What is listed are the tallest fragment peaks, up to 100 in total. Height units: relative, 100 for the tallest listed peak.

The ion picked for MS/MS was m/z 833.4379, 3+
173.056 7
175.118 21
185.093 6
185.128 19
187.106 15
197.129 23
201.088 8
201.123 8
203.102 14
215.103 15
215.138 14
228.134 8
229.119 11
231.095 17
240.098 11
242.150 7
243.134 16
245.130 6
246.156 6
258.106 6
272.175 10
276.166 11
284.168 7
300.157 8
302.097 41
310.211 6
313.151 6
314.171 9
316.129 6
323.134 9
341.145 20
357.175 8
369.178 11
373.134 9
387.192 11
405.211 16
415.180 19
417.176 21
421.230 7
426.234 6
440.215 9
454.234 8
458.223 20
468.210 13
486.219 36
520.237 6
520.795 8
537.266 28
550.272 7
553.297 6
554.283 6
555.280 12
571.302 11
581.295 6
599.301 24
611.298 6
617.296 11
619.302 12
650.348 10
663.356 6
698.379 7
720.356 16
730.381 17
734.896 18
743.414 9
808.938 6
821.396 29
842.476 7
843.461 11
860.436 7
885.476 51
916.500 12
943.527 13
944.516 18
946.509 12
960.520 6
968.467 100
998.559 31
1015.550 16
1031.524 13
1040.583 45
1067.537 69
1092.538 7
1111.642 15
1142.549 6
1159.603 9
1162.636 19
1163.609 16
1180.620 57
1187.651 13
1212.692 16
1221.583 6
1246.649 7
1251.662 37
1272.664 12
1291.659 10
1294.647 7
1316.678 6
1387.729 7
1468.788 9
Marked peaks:
175.118 y1 +R
743.414 y6
842.476 y7 +V
943.527 y8 +T
1040.583 y9 +P
520.795 y9^2
1187.651 y10 +F
1387.729 y12 +AE
215.103 b2 +DV
314.171 b3 +V
187.106 a2
Assignment: DVVQQATQQLAEFPTVQALQQR [90%]
Precursor error: -0.3 ppm
Share of listed intensity explained: 11%
Backbone bonds with an ion: 9 of 21
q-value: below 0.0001
Source protein: ATP-dependent endonuclease (Rmet_5488, Q1LBX9)
Protein positions: 194-215
Organism: Cupriavidus metallidurans
Measured neutral mass: 2497.292 Da
Stretches of unproven order: D1-V2, Q4-L10, A11-E12, Q17-Q21
Likely interfering peptide: TEWISPVSM(ox)GNPHAVQIVDDVEQFPVLQDGPVIEHHK (5+), giving b2 231.095, y2 284.168, b3 417.176, y3 421.230, y4 550.272, b5 617.296, y5 663.356, y8 916.500, y9 1031.524, y11 1272.664, y13 1468.788

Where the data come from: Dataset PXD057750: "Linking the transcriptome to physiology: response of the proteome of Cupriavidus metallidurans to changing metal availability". Taxon: Cupriavidus metallidurans CH34. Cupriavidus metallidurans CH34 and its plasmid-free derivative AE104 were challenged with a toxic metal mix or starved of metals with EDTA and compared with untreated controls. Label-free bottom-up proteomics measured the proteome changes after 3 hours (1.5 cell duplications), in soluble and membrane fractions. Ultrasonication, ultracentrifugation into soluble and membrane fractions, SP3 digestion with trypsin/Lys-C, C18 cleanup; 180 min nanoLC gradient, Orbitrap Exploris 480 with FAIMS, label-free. The sample: medium: Tris-buffered mineral salt medium with sodium gluconate. enzyme=trypsin. Tandem mass spectra were obtained on Orbitrap Exploris 480 by means of HCD fragmentation.